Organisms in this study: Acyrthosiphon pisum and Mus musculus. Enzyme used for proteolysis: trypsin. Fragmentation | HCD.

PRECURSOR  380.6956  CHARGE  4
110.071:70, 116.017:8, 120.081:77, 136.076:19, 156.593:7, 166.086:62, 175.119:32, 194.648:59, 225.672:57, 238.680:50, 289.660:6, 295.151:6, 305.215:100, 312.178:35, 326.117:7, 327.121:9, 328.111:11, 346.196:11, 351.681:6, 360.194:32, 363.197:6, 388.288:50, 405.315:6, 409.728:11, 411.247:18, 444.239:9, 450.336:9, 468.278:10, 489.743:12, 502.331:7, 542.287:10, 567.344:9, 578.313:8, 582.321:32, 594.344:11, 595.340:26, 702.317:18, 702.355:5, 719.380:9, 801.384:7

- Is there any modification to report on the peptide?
  Yes, the following: a TMTpro tag on the N-terminus and carbamidomethylation on C5.

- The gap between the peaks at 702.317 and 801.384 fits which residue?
  The gap comes to 99.067. The residue that fits is valine (V), residue mass 99.068.

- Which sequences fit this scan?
  1. (+304.21)-YNHVC(+57.02)MVHR 0.99

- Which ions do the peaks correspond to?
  {"110.071": "imm H", "136.076": "imm Y", "156.593": "y2++", "175.119": "y1", "295.151": "y2-NH3", "305.215": "whole tag", "312.178": "y2", "351.681": "b3-NH3++", "360.194": "b3++", "409.728": "b4++", "411.247": "y3", "468.278": "b1", "489.743": "b5++", "542.287": "y4", "582.321": "b2", "702.317": "y5", "702.355": "b3-NH3", "719.380": "b3", "801.384": "y6"}

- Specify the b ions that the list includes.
  b1, b2, b3, b4 and b5.